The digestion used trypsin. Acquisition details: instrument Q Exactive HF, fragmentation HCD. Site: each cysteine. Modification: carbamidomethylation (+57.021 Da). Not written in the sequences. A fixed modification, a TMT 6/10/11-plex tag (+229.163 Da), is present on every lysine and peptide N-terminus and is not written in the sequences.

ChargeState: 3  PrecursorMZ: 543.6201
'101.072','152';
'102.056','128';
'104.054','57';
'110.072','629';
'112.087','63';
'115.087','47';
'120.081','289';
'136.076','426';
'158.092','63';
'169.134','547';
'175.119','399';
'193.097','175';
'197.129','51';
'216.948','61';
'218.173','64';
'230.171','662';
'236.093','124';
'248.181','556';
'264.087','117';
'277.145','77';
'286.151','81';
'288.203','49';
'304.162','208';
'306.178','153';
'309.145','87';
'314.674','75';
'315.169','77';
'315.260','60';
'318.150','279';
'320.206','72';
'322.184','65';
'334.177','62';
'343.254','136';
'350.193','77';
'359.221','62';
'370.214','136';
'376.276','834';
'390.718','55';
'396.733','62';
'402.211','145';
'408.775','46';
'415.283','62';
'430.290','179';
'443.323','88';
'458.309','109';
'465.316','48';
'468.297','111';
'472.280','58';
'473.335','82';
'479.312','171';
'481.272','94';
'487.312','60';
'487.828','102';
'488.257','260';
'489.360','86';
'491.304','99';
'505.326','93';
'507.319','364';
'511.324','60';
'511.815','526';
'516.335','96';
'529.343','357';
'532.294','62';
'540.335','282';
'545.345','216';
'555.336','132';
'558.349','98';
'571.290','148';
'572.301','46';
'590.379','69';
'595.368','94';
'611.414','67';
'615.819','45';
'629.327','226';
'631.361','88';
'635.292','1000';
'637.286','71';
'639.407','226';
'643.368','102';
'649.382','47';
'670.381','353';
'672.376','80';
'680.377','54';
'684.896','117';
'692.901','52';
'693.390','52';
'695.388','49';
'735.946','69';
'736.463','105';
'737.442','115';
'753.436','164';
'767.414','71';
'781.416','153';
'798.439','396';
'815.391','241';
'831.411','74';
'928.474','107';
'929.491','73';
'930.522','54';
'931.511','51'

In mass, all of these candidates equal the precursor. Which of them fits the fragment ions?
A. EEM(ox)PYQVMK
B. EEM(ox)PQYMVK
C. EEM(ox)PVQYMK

C (EEM(ox)PVQYMK).

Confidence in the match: 99%
Peak labels:
ion	m/z
b3	635.292
y1	376.276
tag ion	230.171
immonium Y	136.076
y4	798.439
y2	507.319
y3	670.381
b2	488.257
y4-NH3	781.416
immonium Q	101.072
b3-CH4SO	571.290
immonium E	102.056
b5	831.411
b5-CH4SO	767.414
immonium M	104.054